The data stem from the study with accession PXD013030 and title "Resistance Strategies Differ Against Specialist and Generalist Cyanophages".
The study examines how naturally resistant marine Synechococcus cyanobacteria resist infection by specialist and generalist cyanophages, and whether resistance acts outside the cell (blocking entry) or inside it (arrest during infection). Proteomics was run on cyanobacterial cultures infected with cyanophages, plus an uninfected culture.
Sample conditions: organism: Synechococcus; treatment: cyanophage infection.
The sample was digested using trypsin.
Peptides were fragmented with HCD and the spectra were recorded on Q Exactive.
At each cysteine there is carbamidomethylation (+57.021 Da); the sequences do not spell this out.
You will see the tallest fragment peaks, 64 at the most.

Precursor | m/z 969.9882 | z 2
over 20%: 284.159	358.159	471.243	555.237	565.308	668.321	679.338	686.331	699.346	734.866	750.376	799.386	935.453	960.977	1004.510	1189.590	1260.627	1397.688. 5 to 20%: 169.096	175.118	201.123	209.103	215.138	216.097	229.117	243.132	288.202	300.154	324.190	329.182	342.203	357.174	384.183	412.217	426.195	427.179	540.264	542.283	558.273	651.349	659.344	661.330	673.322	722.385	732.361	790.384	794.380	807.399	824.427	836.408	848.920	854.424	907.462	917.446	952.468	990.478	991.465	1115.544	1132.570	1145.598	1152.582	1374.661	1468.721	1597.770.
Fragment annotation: 175.118 [y_1], 288.202 [y_2], 565.308 [y_4], 794.380 [y_6], 907.462 [y_7], 1004.510 [y_8], 1132.570 [y_9], 1189.590 [y_10], 1260.627 [y_11], 1397.688 [y_12], 699.346 [y_12^2+], 1468.721 [y_13], 734.866 [y_13^2+], 1597.770 [y_14], 799.386 [y_14^2+], 848.920 [y_15^2+], 243.132 [b_2], 342.203 [b_3], 471.243 [b_4], 542.283 [b_5], 679.338 [b_6], 750.376 [b_7], 807.399 [b_8], 935.453 [b_9], 1145.598 [b_11], 1374.661 [b_13], 1115.544 [y_9-17], 558.273 [y_9-17^2+], 790.384 [y_14-18^2+], 324.190 [b_3-18], 661.330 [b_6-18], 732.361 [b_7-18], 917.446 [b_9-18], 215.138 [a_2], 722.385 [a_7], 960.977 [p-18^2+], 201.123 [VE-28 internal], 209.103 [AH internal], 229.117 [VE internal], 300.154 [VEA internal]
Peptide call: ELVEAHAGQPLNDYNLR, near certain
Modifications: none
Share of listed intensity explained: 75%
Bond coverage: 13 of 16
Measured neutral mass: 1937.962 Da